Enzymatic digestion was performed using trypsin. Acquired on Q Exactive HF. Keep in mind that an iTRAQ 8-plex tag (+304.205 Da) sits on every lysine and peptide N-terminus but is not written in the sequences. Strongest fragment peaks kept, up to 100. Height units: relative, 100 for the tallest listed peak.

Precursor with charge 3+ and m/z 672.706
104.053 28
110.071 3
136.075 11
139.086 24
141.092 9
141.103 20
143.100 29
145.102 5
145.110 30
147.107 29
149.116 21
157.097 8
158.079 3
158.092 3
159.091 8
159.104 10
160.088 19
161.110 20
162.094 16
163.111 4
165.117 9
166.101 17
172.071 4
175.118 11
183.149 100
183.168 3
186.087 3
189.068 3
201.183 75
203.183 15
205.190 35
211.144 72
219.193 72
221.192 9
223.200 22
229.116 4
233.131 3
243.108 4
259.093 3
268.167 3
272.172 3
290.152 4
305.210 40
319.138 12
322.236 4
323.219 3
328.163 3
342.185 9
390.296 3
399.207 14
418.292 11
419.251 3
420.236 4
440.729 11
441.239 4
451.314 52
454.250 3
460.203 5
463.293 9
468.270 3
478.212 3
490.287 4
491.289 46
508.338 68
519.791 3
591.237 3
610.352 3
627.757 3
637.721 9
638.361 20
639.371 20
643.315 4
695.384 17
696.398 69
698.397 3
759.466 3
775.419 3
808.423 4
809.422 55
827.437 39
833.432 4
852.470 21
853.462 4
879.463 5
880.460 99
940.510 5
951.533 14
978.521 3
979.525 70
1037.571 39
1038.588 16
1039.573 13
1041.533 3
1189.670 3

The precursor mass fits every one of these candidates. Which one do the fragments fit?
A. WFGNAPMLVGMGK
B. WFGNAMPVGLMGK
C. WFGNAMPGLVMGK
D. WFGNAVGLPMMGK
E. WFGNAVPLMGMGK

(E)
Match counts for b and y ions: 9 for A, 8 for B, 8 for C, 10 for D and 14 for E.

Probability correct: 99%
Labelled peaks:
ion	m/z
imm(M)	104.053
imm(W)	159.091
int. GNA	243.108
intact tag	305.210
int. FGN	319.138
int. PLM	342.185
int. PLMG	399.207
y1	451.314
a1	463.293
b1	491.289
y2	508.338
a2	610.352
b2	638.361
y3	639.371
b3	695.384
y4	696.398
b4	809.422
y5	827.437
b5	880.460
y6	940.510
a6	951.533
b6	979.525
y7	1037.571
b8	1189.670